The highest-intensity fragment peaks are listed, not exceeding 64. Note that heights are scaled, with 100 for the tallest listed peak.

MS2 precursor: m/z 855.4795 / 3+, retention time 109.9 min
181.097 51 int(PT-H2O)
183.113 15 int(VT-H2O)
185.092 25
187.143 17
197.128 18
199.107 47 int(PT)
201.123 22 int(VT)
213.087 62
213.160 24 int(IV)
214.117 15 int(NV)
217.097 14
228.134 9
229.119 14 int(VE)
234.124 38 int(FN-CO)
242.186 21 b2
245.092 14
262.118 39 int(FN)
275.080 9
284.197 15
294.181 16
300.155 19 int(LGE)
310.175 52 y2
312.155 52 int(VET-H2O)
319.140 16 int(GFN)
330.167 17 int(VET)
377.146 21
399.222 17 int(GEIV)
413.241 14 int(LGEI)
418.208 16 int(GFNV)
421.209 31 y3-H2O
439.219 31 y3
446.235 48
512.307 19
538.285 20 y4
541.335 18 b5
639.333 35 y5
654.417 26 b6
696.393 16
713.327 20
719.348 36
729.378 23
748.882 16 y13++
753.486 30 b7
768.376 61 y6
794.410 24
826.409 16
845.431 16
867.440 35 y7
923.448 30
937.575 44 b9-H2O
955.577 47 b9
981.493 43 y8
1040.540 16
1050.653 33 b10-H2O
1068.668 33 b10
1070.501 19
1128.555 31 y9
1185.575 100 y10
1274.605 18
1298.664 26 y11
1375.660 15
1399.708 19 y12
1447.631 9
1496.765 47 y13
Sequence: LKLGEIVTTIPTIGFNVETVEYK 99%
PTMs: none | Chemical formula: C119H194N26O36 | Theoretical neutral mass: 2563.4149 Da | Error: +0.7 ppm | Explained intensity: 69% | Bond coverage: 17 of 22 | Measured neutral mass: 2563.417 Da

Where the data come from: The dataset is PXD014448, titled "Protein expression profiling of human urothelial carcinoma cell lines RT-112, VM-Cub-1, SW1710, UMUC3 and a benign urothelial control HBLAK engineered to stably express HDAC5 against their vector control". Organism of origin: Homo sapiens. Experimental condition: strain: UM-UC-3; material: cultured cells; genotype: empty vector control; health: urothelial carcinoma; medium: DMEM GlutaMAX with 10% fetal calf serum. Peptides were generated by digestion with trypsin. Tandem mass spectra were obtained on Q Exactive by means of HCD fragmentation.